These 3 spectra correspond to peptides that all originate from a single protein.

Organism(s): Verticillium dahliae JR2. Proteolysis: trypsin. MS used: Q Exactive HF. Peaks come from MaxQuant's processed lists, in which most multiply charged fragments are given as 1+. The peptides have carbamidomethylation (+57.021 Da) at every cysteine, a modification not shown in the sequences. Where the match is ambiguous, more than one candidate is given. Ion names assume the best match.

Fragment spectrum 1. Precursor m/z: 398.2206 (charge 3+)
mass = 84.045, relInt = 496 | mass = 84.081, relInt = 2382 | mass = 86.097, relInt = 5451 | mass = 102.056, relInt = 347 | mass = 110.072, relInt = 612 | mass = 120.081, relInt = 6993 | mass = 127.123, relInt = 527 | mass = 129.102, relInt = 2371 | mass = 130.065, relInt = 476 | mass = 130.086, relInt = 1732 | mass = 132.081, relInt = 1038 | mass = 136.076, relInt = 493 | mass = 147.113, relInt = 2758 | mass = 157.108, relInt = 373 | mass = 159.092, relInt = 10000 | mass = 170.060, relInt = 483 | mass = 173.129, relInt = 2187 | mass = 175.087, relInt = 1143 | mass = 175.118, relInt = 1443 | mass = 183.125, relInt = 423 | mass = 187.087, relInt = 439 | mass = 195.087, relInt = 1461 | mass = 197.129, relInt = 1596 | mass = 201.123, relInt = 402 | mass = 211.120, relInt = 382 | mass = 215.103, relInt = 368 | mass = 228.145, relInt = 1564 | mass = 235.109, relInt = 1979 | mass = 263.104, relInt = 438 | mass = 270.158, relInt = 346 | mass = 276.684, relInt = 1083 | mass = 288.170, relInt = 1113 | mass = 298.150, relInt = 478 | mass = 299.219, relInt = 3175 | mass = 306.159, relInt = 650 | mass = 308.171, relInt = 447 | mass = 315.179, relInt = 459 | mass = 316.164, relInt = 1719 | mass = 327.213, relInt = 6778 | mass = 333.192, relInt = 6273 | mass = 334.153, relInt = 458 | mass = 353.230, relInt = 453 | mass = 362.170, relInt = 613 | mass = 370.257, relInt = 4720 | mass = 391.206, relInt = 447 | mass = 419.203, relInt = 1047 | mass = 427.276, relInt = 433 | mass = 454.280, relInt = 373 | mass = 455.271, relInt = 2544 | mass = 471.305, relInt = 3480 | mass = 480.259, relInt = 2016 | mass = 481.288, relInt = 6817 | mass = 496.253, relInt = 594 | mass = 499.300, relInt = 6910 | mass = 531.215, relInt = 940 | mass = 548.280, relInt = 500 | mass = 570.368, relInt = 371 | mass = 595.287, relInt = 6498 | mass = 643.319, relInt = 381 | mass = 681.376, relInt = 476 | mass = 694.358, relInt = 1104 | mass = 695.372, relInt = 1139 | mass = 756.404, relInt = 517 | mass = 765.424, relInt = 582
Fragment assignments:
mz,ion
147.113,y1
333.192,y2
480.259,y3
595.287,y4
298.150,y4^2
694.358,y5
228.145,b2
327.213,b3
499.300,b5
129.102,y1-H2O
130.086,y1-NH3
315.179,y2-H2O
316.164,y2-NH3
211.120,b2-NH3
481.288,b5-H2O
299.219,a3
471.305,a5
173.129,internal TV-CO
201.123,internal TV
215.103,internal VD
235.109,internal DF-CO
263.104,internal DF
306.159,internal FW-CO
334.153,internal FW
362.170,internal VDF
84.081,immonium K-NH3
120.081,immonium F
159.092,immonium W
Best hit: RAVATVDFWK [confident, 99%]

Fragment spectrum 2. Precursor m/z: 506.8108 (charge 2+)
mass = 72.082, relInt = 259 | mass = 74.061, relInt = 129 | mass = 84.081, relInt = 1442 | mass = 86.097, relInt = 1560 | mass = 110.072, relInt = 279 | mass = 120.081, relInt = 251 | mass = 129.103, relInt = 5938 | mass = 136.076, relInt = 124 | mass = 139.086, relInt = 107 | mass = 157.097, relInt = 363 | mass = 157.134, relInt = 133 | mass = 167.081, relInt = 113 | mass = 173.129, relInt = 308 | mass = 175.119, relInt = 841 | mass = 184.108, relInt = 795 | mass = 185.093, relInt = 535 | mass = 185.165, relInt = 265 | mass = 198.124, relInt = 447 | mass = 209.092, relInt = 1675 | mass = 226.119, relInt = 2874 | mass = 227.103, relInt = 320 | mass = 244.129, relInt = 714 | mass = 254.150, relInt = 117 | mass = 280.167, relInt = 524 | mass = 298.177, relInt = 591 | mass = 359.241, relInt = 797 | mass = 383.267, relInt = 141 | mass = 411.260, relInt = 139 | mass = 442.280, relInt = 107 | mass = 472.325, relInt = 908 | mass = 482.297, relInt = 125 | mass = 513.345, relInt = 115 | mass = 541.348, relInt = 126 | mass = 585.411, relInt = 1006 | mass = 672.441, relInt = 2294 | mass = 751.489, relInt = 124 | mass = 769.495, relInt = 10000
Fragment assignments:
mz,ion
175.119,y1
359.241,y3
472.325,y4
585.411,y5
672.441,y6
769.495,y7
244.129,b2
751.489,y7-H2O
226.119,b2-H2O
227.103,b2-NH3
157.097,internal PS-CO
167.081,internal PS-H2O
185.093,internal PS
280.167,internal PSL-H2O
298.177,internal PSL
411.260,internal PSLI
482.297,internal PSLIA
84.081,immonium K-NH3
86.097,immonium L/I
Best hit: DKPSLIALR [confident, 99%]

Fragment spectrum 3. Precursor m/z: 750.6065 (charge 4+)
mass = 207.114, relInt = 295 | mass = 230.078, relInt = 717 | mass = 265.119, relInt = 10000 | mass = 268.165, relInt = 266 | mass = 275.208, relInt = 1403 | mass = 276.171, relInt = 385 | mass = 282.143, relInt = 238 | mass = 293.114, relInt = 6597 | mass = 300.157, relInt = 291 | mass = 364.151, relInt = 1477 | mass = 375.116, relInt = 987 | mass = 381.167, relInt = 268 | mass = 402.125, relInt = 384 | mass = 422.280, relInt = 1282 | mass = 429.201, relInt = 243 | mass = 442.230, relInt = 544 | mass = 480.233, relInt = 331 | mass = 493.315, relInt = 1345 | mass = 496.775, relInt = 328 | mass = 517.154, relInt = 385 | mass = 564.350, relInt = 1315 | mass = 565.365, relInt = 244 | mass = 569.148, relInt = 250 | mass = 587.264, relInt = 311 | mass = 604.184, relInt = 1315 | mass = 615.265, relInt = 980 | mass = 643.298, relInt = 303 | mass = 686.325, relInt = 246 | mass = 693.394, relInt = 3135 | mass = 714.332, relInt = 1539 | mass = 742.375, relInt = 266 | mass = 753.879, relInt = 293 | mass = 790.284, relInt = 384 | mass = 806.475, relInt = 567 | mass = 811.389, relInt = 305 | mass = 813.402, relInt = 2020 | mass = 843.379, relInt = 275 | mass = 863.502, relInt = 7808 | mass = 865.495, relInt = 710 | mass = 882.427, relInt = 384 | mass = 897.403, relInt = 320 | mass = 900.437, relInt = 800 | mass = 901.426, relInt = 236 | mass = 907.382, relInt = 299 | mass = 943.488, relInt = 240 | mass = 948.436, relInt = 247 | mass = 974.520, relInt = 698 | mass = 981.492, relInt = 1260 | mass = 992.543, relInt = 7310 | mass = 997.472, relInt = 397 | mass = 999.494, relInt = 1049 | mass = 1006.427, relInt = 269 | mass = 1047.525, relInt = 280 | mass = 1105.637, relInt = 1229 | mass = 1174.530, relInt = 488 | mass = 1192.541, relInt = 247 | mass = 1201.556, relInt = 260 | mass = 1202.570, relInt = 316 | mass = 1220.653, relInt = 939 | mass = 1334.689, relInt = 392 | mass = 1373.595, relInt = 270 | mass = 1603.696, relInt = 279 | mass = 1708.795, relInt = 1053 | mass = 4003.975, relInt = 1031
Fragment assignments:
mz,ion
275.208,y2
422.280,y3
493.315,y4
564.350,y5
693.394,y6
806.475,y7
863.502,y8
992.543,y9
496.775,y9^2
1105.637,y10
1220.653,y11
1334.689,y12
753.879,y14^2
811.389,y15^2
1708.795,y16
293.114,b2
364.151,b3
907.382,b7
1006.427,b8
1192.541,b10
974.520,y9-H2O
1174.530,b10-H2O
265.119,a2
230.078,internal DN
276.171,internal FK
282.143,internal LEG-H2O
300.157,internal LEG
375.116,internal SDGD
381.167,internal GWH
402.125,internal DGDN
429.201,internal EGIE
480.233,internal GWHV
Best hit: YEAYGWHVVSVSDGDNDLEGIEAAFKK [confident, 99%]

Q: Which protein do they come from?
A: Transketolase (BJF96_g2608, A0A2J8FS45).

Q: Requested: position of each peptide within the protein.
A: YEAYGWHVVSVSDGDNDLEGIEAAFKK (208-234), DKPSLIALR (240-248), RAVATVDFWK (659-668).

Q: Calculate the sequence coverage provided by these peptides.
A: In residues: 46 of 685, or 7%.